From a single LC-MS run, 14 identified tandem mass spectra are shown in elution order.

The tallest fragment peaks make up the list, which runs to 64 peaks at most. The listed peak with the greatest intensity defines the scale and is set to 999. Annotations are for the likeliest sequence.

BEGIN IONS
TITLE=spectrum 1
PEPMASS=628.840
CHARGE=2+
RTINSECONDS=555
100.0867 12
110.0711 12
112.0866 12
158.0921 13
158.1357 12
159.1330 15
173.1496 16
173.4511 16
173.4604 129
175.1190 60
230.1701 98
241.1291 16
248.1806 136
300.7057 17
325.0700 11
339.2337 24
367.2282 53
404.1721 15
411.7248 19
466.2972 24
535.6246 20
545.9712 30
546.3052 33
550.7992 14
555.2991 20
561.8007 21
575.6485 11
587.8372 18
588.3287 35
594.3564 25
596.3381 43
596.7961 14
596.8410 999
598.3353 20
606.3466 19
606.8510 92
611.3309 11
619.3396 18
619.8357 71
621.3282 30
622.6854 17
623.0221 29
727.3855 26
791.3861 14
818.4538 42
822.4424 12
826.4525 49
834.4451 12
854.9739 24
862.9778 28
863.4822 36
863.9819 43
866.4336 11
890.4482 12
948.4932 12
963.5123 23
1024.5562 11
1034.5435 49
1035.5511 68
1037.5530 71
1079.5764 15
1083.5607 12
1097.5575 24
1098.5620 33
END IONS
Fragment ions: 175.1190: y1; 791.3861: y6; 890.4482: y7; 367.2282: b1; 466.2972: b2; 594.3564: b3; 822.4424: b5; 411.7248: b5^2; 158.0921: y1-17; 727.3855: y6-64; 826.4525: y7-64; 339.2337: a1; 596.8410: p-64^2; 619.8357: p-18^2; 110.0711: H immonium; 112.0866: R-17 immonium; 230.1701: tag ion
Candidate sequences:
1) [+229.1629]-HVQNNLM[+15.9949]R | 90%
Protein's organism: Homo sapiens; Order not shown by the fragments: L6-M7

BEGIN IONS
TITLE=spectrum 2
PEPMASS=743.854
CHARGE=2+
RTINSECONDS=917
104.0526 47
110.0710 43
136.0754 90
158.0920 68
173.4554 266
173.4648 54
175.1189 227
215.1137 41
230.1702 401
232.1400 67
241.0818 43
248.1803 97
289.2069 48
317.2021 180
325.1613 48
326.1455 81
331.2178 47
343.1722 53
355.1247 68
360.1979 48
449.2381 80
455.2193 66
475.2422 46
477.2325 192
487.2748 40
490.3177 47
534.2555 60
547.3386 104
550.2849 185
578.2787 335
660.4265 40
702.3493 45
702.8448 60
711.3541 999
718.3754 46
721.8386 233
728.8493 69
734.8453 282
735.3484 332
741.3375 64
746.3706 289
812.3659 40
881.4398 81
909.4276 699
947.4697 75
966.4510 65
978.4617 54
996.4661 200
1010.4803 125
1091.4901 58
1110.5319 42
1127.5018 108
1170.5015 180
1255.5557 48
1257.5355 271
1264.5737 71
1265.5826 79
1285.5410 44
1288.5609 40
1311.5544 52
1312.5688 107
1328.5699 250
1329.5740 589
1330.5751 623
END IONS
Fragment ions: 175.1189: y1; 232.1400: y2; 360.1979: y3; 741.3375: y6; 812.3659: y7; 455.2193: y8^2; 1010.4803: y9; 1170.5015: y10; 317.2021: b1; 477.2325: b2; 578.2787: b3; 746.3706: b5; 909.4276: b6; 996.4661: b7; 1127.5018: b8; 1255.5557: b9; 1312.5688: b10; 158.0920: y1-17; 215.1137: y2-17; 343.1722: y3-17; 978.4617: b7-18; 289.2069: a1; 449.2381: a2; 550.2849: a3; 718.3754: a5; 881.4398: a6; 734.8453: p-18^2; 104.0526: M immonium; 136.0754: Y immonium; 230.1702: tag ion; 735.3484: p-18^2+i
Candidate sequences:
1) [+229.1629]-SC[+57.0215]TPAYSMQGR | 99%
Protein's organism: Homo sapiens; Order not shown by the fragments: none

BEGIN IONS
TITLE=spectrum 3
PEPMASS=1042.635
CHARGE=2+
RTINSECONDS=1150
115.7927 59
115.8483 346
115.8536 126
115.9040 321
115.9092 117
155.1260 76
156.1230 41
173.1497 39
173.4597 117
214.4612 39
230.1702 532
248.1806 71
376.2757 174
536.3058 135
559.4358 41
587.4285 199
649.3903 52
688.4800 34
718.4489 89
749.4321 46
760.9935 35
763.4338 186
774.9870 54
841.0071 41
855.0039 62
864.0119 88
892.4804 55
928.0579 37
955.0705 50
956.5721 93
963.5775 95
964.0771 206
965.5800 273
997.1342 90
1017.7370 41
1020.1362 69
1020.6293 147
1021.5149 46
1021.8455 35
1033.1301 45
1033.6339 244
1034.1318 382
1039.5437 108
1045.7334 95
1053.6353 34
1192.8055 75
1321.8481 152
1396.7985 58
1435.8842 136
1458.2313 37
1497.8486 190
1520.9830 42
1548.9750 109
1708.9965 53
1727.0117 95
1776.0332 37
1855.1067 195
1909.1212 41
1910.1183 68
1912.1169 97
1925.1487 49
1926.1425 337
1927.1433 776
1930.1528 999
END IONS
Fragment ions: 376.2757: y1; 536.3058: y2; 649.3903: y3; 763.4338: y4; 892.4804: y5; 1039.5437: y6; 1396.7985: y7; 1497.8486: y8; 749.4321: y8^2; 587.4285: b1; 688.4800: b2; 1045.7334: b3; 1192.8055: b4; 1321.8481: b5; 1435.8842: b6; 718.4489: b6^2; 1548.9750: b7; 774.9870: b7^2; 1708.9965: b8; 855.0039: b8^2; 559.4358: a1; 1017.7370: a3; 1520.9830: a7; 1033.6339: p-18^2; 1034.1318: p-17^2; 230.1702: tag ion
Candidate sequences:
1) [+229.1629]-K[+229.1629]TK[+229.1629]FENLC[+57.0215]K[+229.1629] | 90%
Order not shown by the fragments: none

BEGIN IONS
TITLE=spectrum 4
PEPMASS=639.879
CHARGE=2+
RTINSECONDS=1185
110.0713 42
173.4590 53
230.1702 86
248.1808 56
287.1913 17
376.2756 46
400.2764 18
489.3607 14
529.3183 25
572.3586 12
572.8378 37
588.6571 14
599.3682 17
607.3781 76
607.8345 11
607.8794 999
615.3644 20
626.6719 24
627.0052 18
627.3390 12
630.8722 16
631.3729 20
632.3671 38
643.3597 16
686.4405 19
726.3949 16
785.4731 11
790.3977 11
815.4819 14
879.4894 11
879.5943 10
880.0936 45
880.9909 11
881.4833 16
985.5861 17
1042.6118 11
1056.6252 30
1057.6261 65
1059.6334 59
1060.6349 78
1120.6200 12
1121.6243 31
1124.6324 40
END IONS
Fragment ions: 376.2756: y1; 489.3607: y2; 879.4894: y5; 287.1913: b1; 400.2764: b2; 529.3183: b3; 643.3597: b4; 790.3977: b5; 686.4405: y4-64; 815.4819: y5-64; 726.3949: b5-64; 615.3644: a4; 607.8794: p-64^2; 630.8722: p-18^2; 230.1702: tag ion; 631.3729: p-18^2+i
Candidate sequences:
1) [+229.1629]-GLENM[+15.9949]LK[+229.1629] | 90%
Protein's organism: Homo sapiens; Order not shown by the fragments: none

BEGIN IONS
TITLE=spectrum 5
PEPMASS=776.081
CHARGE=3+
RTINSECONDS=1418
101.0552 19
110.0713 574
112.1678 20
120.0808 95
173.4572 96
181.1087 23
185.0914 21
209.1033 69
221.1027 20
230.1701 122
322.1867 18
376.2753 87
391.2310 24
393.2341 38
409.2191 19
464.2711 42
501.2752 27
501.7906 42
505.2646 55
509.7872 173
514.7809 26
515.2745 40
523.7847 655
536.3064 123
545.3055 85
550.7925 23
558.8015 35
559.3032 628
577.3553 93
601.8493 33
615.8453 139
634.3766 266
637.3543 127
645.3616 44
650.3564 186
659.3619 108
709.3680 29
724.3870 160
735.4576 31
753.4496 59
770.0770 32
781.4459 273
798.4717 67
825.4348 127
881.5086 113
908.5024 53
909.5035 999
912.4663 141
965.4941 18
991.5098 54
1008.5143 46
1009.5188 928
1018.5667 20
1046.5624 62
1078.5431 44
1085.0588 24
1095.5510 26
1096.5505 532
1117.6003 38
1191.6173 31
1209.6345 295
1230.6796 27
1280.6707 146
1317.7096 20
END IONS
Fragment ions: 376.2753: y1; 536.3064: y2; 637.3543: y3; 724.3870: y4; 825.4348: y5; 912.4663: y6; 1009.5188: y7; 505.2646: y7^2; 1096.5505: y8; 1209.6345: y9; 1280.6707: y10; 709.3680: y11^2; 393.2341: b1; 464.2711: b2; 577.3553: b3; 634.3766: b4; 781.4459: b5; 909.5035: b6; 1046.5624: b7; 523.7847: b7^2; 1117.6003: b8; 559.3032: b8^2; 1230.6796: b9; 615.8453: b9^2; 1317.7096: b10; 659.3619: b10^2; 991.5098: y7-18; 1078.5431: y8-18; 1191.6173: y9-18; 514.7809: b7-18^2; 515.2745: b7-17^2; 550.7925: b8-17^2; 650.3564: b10-18^2; 753.4496: a5; 881.5086: a6; 1018.5667: a7; 770.0770: p-18^3; 181.1087: int(HA-28); 185.0914: int(SP); 209.1033: int(HA); 322.1867: int(HAL); 409.2191: int(HALS); 110.0713: H immonium; 120.0808: F immonium; 230.1701: tag ion
Candidate sequences:
1) [+229.1629]-YALGFQHALSPSTSTC[+57.0215]K[+229.1629] | 99%
Protein's organism: Homo sapiens; Order not shown by the fragments: none

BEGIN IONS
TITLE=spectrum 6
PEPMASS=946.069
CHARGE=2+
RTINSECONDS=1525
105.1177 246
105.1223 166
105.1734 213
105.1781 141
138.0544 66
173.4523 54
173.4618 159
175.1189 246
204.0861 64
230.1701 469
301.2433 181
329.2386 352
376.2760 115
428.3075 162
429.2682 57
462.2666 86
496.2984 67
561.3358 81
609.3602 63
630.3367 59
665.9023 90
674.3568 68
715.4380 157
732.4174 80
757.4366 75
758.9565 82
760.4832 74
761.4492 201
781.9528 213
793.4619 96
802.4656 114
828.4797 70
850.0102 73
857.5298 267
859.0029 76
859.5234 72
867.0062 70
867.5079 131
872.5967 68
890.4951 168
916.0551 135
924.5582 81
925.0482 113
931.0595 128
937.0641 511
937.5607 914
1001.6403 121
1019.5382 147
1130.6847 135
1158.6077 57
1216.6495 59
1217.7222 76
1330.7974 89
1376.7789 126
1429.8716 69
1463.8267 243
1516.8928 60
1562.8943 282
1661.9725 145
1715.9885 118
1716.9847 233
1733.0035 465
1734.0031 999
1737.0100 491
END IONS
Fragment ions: 175.1189: y1; 462.2666: y4; 561.3358: y5; 761.4492: y7; 890.4951: y8; 1019.5382: y9; 1463.8267: y11; 732.4174: y11^2; 1562.8943: y12; 781.9528: y12^2; 329.2386: b1; 428.3075: b2; 872.5967: b4; 1001.6403: b5; 1130.6847: b6; 1217.7222: b7; 609.3602: b7^2; 1330.7974: b8; 665.9023: b8^2; 1429.8716: b9; 715.4380: b9^2; 1516.8928: b10; 758.9565: b10^2; 802.4656: b11^2; 859.0029: b12^2; 793.4619: b11-18^2; 850.0102: b12-18^2; 301.2433: a1; 937.0641: p-18^2; 937.5607: p-17^2; 230.1701: tag ion
Candidate sequences:
1) [+229.1629]-VVSK[+229.1629]EESIVSSLR | 99%
Protein's organism: Homo sapiens; Order not shown by the fragments: S3-K4

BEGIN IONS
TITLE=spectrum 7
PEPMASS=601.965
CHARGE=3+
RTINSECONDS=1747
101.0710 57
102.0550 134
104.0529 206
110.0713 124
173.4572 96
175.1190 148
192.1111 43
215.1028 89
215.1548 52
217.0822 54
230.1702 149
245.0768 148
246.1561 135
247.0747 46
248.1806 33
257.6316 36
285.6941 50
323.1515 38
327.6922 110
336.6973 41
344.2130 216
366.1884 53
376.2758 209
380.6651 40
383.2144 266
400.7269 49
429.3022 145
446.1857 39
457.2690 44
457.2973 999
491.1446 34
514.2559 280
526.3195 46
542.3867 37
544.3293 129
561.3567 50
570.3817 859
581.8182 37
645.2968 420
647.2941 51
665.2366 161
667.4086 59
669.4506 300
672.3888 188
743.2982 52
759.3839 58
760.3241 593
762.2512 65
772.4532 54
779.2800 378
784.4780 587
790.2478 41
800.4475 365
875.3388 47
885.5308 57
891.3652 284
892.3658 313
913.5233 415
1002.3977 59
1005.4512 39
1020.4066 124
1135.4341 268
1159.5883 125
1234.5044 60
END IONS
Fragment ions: 175.1190: y1; 246.1561: y2; 383.2144: y3; 192.1111: y3^2; 514.2559: y4; 257.6316: y4^2; 645.2968: y5; 323.1515: y5^2; 760.3241: y6; 380.6651: y6^2; 891.3652: y7; 446.1857: y7^2; 1020.4066: y8; 1135.4341: y9; 1234.5044: y10; 344.2130: b1; 457.2973: b2; 570.3817: b3; 669.4506: b4; 784.4780: b5; 913.5233: b6; 1159.5883: b8; 366.1884: y3-17; 743.2982: y6-17; 1002.3977: y8-18; 429.3022: a2; 542.3867: a3; 885.5308: a6; 215.1028: int(VD); 217.0822: int(DE-28); 245.0768: int(DE); 247.0747: int(MD); 491.1446: int(DEMD); 102.0550: E immonium; 104.0529: M immonium; 110.0713: H immonium; 230.1702: tag ion; 892.3658: y7+i
Candidate sequences:
1) [+229.1629]-NILVDEMDMMHAR | 99%
Protein's organism: Homo sapiens; Order not shown by the fragments: none

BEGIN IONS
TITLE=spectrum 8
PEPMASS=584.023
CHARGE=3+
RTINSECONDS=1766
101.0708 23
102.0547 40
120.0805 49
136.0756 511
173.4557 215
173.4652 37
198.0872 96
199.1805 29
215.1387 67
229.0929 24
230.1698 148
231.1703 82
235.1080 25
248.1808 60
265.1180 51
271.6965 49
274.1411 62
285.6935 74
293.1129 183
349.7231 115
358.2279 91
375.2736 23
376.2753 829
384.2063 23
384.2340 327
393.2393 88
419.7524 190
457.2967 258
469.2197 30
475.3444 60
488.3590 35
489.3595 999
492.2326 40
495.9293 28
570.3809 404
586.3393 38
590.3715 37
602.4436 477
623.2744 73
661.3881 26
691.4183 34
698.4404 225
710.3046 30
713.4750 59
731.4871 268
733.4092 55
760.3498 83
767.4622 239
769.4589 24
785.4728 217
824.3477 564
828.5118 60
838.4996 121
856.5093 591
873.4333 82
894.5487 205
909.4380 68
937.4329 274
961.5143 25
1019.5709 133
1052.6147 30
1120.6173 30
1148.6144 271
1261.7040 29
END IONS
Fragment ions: 376.2753: y1; 489.3595: y2; 602.4436: y3; 731.4871: y4; 894.5487: y5; 1052.6147: y7; 358.2279: b1; 457.2967: b2; 570.3809: b3; 698.4404: b4; 785.4728: b5; 856.5093: b6; 1019.5709: b7; 1148.6144: b8; 1261.7040: b9; 713.4750: y4-18; 767.4622: b5-18; 838.4996: b6-18; 828.5118: a6; 1120.6173: a8; 235.1080: int(AY); 265.1180: int(YE-28); 293.1129: int(YE); 101.0708: Q immonium; 102.0547: E immonium; 136.0756: Y immonium; 230.1698: tag ion
Candidate sequences:
1) [+229.1629]-QVIQSAYEIIK[+229.1629] | 99%
Protein's organism: Homo sapiens; Order not shown by the fragments: none
Apparently also in the isolation window: [+229.1629]-DLQFVEVTDVK[+229.1629] (3+), giving 475.3444: y2; 586.3393: b3; 590.3715: y3; 691.4183: y4; 733.4092: b4; 961.5143: b6

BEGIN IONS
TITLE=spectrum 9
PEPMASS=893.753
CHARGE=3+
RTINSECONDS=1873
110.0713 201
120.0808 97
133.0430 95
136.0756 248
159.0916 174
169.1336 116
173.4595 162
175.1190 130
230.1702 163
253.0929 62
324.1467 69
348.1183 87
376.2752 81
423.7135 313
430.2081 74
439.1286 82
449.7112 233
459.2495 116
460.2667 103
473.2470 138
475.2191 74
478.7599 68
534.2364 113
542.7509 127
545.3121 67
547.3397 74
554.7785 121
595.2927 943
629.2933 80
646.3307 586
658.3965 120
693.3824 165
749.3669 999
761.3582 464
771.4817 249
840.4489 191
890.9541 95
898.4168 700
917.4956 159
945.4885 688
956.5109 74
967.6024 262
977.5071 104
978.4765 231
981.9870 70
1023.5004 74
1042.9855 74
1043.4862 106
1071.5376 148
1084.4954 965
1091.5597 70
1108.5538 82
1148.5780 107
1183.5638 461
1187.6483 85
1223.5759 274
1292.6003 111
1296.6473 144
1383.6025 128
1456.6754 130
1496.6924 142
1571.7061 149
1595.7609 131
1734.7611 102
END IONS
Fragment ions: 175.1190: y1; 460.2667: y3; 646.3307: y5; 761.3582: y6; 898.4168: y7; 449.7112: y7^2; 1084.4954: y8; 542.7509: y8^2; 1183.5638: y9; 1296.6473: y10; 1456.6754: y11; 1571.7061: y12; 1734.7611: y13; 1042.9855: y17^2; 595.2927: b3; 749.3669: b5; 945.4885: b7; 1108.5538: b8; 1223.5759: b9; 1383.6025: b10; 1496.6924: b11; 1595.7609: b12; 534.2364: y8-17^2; 917.4956: a7; 253.0929: int(HD); 324.1467: int(WH); 439.1286: int(YDC[+57.0215]); 475.2191: int(PVYD); 629.2933: int(PGPVYD); 110.0713: H immonium; 133.0430: C(cam) immonium; 136.0756: Y immonium; 159.0916: W immonium; 230.1702: tag ion; 1043.4862: y17^2+i
Candidate sequences:
1) [+229.1629]-YSDPGPVYDC[+57.0215]LVWHDGEVWR | 99%
Protein's organism: Homo sapiens; Order not shown by the fragments: Y1-D3, P4-G5, P6-V7, G16-E17, V18-W19

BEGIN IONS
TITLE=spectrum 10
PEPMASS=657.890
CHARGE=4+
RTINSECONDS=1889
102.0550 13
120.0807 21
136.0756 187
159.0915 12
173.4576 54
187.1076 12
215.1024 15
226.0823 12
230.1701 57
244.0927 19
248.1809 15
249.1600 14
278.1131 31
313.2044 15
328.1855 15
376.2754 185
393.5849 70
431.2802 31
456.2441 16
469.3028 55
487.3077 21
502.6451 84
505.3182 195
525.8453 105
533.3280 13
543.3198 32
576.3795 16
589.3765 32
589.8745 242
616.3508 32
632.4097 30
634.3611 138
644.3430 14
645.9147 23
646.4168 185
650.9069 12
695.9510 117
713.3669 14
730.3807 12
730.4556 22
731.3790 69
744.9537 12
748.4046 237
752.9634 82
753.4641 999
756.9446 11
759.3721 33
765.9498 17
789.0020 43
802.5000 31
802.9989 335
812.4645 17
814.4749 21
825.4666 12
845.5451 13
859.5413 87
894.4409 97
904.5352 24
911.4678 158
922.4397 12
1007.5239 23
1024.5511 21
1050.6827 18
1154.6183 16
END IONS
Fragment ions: 376.2754: y1; 505.3182: y2; 634.3611: y3; 748.4046: y4; 911.4678: y5; 1024.5511: y6; 469.3028: b4^2; 313.2044: b4^3; 1050.6827: b5; 525.8453: b5^2; 589.8745: b6^2; 393.5849: b6^3; 646.4168: b7^2; 431.2802: b7^3; 695.9510: b8^2; 753.4641: b9^2; 502.6451: b9^3; 802.9989: b10^2; 859.5413: b11^2; 487.3077: y2-18; 616.3508: y3-18; 731.3790: y4-17; 894.4409: y5-17; 1007.5239: y6-17; 744.9537: b9-17^2; 187.1076: int(VD-28); 215.1024: int(VD); 226.0823: int(NE-18); 244.0927: int(NE); 278.1131: int(YN); 328.1855: int(LVD); 456.2441: int(QLVD); 102.0550: E immonium; 136.0756: Y immonium; 230.1701: tag ion
Candidate sequences:
1) [+229.1629]-HK[+229.1629]NVIQLVDVLYNEEK[+229.1629] | 99%
Protein's organism: Homo sapiens; Order not shown by the fragments: H1-V4

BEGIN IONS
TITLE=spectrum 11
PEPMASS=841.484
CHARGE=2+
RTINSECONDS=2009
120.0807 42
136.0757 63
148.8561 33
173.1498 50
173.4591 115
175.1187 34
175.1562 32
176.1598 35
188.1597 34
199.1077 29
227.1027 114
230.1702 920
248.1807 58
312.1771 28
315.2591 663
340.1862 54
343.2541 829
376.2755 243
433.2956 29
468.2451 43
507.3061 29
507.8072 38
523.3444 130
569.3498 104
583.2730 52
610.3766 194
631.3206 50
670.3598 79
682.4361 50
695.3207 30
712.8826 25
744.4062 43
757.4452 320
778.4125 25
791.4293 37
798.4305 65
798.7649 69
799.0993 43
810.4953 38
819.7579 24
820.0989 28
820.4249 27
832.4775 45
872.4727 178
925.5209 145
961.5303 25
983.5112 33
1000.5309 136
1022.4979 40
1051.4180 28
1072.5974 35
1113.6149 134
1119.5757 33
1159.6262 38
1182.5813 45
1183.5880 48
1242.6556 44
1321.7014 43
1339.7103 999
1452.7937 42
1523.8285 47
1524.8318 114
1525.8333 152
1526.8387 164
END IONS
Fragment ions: 376.2755: y1; 523.3444: y2; 610.3766: y3; 757.4452: y4; 872.4727: y5; 1000.5309: y6; 1113.6149: y7; 1242.6556: y8; 1339.7103: y9; 670.3598: y9^2; 343.2541: b1; 569.3498: b3; 682.4361: b4; 810.4953: b5; 925.5209: b6; 1072.5974: b7; 1159.6262: b8; 983.5112: y6-17; 1321.7014: y9-18; 315.2591: a1; 832.4775: p-18^2; 199.1077: int(PE-28); 227.1027: int(PE); 340.1862: int(PEL); 468.2451: int(PELQ); 583.2730: int(PELQD); 120.0807: F immonium; 230.1702: tag ion
Candidate sequences:
1) [+229.1629]-IPELQDFSFK[+229.1629] | 99%
Protein's organism: Homo sapiens; Order not shown by the fragments: none

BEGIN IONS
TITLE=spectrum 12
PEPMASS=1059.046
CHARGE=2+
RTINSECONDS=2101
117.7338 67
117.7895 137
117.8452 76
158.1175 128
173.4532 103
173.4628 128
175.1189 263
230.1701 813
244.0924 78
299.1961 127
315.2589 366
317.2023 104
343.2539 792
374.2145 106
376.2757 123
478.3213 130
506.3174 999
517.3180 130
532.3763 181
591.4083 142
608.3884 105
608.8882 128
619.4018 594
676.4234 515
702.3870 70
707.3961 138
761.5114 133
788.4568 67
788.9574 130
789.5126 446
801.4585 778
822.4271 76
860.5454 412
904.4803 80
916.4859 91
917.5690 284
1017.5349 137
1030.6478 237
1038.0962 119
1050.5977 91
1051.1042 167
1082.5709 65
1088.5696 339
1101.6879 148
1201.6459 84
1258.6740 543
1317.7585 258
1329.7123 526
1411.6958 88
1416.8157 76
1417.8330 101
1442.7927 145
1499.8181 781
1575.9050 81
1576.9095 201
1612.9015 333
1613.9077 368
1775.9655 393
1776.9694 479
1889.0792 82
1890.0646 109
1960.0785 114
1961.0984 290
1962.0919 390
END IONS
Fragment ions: 376.2757: y1; 707.3961: y4; 822.4271: y5; 1082.5709: y7; 317.2023: b1; 517.3180: b3; 904.4803: b6; 230.1701: tag ion
Candidate sequences:
1) [+229.1629]-SLSLC[+57.0215]NMFLDEMAK[+229.1629] | 90%
Protein's organism: Homo sapiens; Order not shown by the fragments: L2-S3, L4-N6, F8-L9, E11-A13
Apparently also in the isolation window: [+229.1629]-LYIGLAGLATDVQTVAQR (2+), giving 175.1189: y1; 374.2145: y3; 506.3174: b2; 619.4018: b3; 676.4234: b4; 702.3870: y6; 789.5126: b5; 801.4585: y7; 860.5454: b6; 916.4859: y8; 917.5690: b7; 1017.5349: y9; 1030.6478: b8; 1088.5696: y10; 1101.6879: b9; 1201.6459: y11; 1258.6740: y12; 1317.7585: b11; 1329.7123: y13; 1442.7927: y14; 1499.8181: y15; 1612.9015: y16; 1775.9655: y17

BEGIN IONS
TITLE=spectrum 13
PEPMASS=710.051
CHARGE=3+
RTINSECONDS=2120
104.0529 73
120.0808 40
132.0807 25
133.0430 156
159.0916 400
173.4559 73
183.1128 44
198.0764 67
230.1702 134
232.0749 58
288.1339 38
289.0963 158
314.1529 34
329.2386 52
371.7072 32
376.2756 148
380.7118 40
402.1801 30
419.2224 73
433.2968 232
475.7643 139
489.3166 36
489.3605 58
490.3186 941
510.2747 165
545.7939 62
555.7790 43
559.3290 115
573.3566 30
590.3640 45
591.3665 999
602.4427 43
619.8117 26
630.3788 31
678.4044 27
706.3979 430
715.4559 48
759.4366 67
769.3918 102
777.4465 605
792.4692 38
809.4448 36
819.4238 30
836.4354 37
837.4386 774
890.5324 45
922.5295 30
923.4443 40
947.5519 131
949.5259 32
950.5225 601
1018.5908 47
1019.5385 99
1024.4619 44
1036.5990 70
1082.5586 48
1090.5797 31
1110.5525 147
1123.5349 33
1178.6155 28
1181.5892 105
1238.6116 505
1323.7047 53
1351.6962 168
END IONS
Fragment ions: 376.2756: y1; 433.2968: y2; 490.3186: y3; 591.3665: y4; 777.4465: y5; 890.5324: y6; 947.5519: y7; 1018.5908: y8; 1178.6155: y9; 329.2386: b1; 559.3290: b3; 706.3979: b4; 837.4386: b5; 950.5225: b6; 1110.5525: b7; 1181.5892: b8; 1238.6116: b9; 1351.6962: b10; 573.3566: y4-18; 759.4366: y5-18; 380.7118: y5-17^2; 819.4238: b5-18; 678.4044: a4; 809.4448: a5; 922.5295: a6; 1082.5586: a7; 1323.7047: a10; 232.0749: int(C[+57.0215]A); 288.1339: int(WT); 289.0963: int(C[+57.0215]AG); 402.1801: int(LC[+57.0215]AG); 104.0529: M immonium; 120.0808: F immonium; 133.0430: C(cam) immonium; 159.0916: W immonium; 230.1702: tag ion
Candidate sequences:
1) [+229.1629]-VTEFMLC[+57.0215]AGLWTGGK[+229.1629] | 99%
Protein's organism: Homo sapiens; Order not shown by the fragments: T2-E3

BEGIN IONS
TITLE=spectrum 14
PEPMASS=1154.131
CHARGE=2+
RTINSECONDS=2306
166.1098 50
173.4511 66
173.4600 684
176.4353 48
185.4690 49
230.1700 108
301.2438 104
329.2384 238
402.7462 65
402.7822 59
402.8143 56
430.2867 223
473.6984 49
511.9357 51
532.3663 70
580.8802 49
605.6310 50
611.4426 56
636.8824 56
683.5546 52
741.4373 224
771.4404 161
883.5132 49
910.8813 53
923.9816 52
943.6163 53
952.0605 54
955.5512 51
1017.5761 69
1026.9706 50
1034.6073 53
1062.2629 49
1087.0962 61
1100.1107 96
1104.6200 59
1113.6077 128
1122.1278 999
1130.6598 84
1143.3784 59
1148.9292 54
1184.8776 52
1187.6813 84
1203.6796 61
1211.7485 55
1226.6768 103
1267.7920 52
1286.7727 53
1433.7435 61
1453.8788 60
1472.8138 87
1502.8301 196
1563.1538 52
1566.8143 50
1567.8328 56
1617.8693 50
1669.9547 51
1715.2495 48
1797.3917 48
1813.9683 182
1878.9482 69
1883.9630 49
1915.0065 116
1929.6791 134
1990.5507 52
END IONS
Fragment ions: 1566.8143: y14; 329.2384: b1; 430.2867: b2; 741.4373: b5; 1017.5761: b7; 1130.6598: b8; 1187.6813: b9; 1472.8138: b12; 1226.6768: y12-64; 1813.9683: y17-64; 1915.0065: y18-64; 301.2438: a1; 1122.1278: p-64^2; 230.1700: tag ion
Candidate sequences:
1) [+229.1629]-VTPVDYLLGVADLTGELM[+15.9949]R | 90%
Protein's organism: Homo sapiens; Order not shown by the fragments: P3-D5, Y6-L7, V10-D12, L13-R19

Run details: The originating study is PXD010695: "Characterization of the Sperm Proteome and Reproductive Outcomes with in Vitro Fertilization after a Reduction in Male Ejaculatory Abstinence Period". Biological source: Homo sapiens. Experimental condition: material: sperm from semen; clinical group: normal. Digestion of the proteins employed trypsin. Peptides were fragmented with HCD and the spectra were recorded on Orbitrap Fusion.